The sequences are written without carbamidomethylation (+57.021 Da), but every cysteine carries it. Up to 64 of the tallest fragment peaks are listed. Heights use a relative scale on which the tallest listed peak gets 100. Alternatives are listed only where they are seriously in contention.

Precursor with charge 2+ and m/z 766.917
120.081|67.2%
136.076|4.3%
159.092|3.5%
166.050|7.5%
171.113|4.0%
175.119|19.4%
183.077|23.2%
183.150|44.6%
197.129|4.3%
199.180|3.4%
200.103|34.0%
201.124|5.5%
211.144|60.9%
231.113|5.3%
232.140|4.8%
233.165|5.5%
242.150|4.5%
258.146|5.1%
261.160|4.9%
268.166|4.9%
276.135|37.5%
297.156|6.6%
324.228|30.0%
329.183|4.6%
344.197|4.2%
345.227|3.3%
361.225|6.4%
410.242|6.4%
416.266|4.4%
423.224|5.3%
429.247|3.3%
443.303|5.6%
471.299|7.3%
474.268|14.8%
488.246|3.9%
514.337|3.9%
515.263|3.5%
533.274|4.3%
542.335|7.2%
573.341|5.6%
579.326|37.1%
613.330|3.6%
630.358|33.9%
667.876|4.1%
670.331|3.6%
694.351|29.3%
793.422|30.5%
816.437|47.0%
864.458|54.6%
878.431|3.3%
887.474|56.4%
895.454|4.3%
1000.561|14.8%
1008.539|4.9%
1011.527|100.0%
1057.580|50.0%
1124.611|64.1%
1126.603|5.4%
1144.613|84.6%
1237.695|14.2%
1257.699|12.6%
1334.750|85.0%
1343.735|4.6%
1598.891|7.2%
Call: AGFLSGLAWGVGLER
Probability correct: 99%
Formula: C71H109N19O19; Theoretical neutral mass: 1531.8147 Da; Intensity explained: 39%; Cleavages seen: 10 of 14; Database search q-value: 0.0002; Species: Streptomyces rimosus; Residues whose order the peaks leave open: A1-F3, G12-E14
Assigned peaks: 1144.613 y11, 120.081 imm F, 887.474 y8, 1057.580 y10, 816.437 y7, 276.135 b3, 630.358 y6, 175.119 y1, 1000.561 y9, 474.268 y4, 1257.699 y12, 573.341 y5, 1126.603 y11-18, 258.146 int(LSG), 329.183 int(SGLA), 242.150 int(GLA), 533.274 b6, 613.330 y6-17, 515.263 b6-18, 159.092 imm W

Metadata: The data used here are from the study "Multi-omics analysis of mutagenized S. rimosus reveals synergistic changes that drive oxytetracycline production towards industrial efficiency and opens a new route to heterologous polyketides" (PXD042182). Organism: Streptomyces rimosus subsp. rimosus. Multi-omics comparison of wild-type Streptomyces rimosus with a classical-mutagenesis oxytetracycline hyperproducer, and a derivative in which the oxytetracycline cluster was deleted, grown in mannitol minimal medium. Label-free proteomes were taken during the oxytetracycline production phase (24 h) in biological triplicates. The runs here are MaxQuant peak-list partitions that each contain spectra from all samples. The sample: material: cells. For digestion, trypsin was used. The measurements were made on Q Exactive HF. The software merged each recognised isotope cluster into one peak at charge 1.